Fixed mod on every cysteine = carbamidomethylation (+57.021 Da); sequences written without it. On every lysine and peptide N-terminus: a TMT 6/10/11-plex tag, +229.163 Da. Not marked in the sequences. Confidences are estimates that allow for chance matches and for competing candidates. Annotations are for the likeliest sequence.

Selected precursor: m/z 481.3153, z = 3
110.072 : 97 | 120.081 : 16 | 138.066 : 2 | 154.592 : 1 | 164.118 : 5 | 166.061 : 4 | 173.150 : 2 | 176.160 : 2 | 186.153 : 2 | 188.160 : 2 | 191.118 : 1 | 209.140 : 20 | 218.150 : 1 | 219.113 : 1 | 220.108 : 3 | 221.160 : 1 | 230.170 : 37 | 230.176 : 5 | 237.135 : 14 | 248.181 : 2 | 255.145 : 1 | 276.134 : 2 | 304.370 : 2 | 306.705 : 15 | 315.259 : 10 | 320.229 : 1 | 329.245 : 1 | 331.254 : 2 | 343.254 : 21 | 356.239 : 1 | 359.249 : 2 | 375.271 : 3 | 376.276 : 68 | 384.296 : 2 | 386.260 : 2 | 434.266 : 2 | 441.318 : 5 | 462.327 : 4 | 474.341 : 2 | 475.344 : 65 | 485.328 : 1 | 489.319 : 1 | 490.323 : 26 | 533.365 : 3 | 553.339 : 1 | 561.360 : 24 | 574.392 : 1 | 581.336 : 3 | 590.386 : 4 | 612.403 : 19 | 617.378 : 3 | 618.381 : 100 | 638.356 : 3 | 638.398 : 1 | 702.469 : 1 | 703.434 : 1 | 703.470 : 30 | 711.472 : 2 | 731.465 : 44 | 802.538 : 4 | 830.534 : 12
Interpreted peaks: b(4)+ (618.38); immonium H (110.07); y(1)+ (376.28); y(2)+ (475.34); b(5)+ (731.47); whole tag (230.17); a(5)+ (703.47); b(2)+ (490.32); b(3)+ (561.36); b(1)+ (343.25); internal VH-CO (209.14); y(3)+ (612.40); immonium F (120.08); y(3)++ (306.71); internal VH (237.14); b(6)+ (830.53); a(1)+ (315.26); a(4)+ (590.39); a(2)+ (462.33); a(6)+ (802.54); a(3)+ (533.37); y(4)+ (711.47); internal FAG (276.13); y(1)-NH3+ (359.25); internal FA (219.11); internal FA-CO (191.12); y(4)++ (356.24)
Rank 1: LFAGLVHVK
Confidence: 0.99
Could also be: -
Modifications: only the fixed ones; Molecular formula: C64[13C]8H118N14[15N]2O14; Theoretical neutral mass: 1440.9223 Da; Intensity explained: 90%; Protein match: Lambda-crystallin homolog (CRYL1, Q9Y2S2); Position in protein: 131-139

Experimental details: Sample: Homo sapiens. Conditions of this sample: run type: fraction series; material: cells; fraction: 8. The enzyme used for digestion was trypsin. The instrument was Q Exactive HF, and the fragmentation method was HCD.